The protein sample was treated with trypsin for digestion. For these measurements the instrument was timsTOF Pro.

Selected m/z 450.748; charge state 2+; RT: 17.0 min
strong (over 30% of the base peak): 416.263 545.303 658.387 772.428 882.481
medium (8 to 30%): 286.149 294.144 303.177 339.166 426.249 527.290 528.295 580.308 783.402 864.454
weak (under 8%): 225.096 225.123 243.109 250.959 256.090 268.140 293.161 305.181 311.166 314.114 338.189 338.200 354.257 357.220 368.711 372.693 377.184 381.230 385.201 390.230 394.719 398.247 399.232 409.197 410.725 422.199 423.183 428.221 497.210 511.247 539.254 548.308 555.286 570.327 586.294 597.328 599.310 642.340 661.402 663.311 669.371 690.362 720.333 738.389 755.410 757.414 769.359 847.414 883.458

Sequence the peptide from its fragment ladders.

The 2+ precursor at m/z 450.748 corresponds to a neutral mass of 899.481 Da.

Stepping through the y ions from the C-terminus, beginning from water plus a proton (19.018):
y2 303.177: +284.159 = a mass that would fit Q + R
y3 416.263: +113.086 = L/I
y4 545.303: +129.040 = E
y5 658.387: +113.084 = L/I
y6 772.428: +114.041 = N
Step from the last y ion to MH+: 128.06 = Q

Sequence with mass gaps: QNLEL[gap 284.159]. Each L may be isoleucine.

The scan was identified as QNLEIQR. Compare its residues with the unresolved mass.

QR weighs 284.160, for the gap of 284.159.
Peptide mass: 899.482 Da (calculated).

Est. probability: 0.99
Fragment ions: 545.303: y(4) | 658.387: y(5) | 416.263: y(3) | 772.428: y(6) | 303.177: y(2) | 580.308: b(5)-H2O | 339.166: b(3)-NH3 | 286.149: y(2)-NH3 | 527.290: y(4)-H2O | 755.410: y(6)-NH3 | 243.109: b(2) | 399.232: y(3)-NH3 | 225.096: b(2)-H2O | 398.247: y(3)-H2O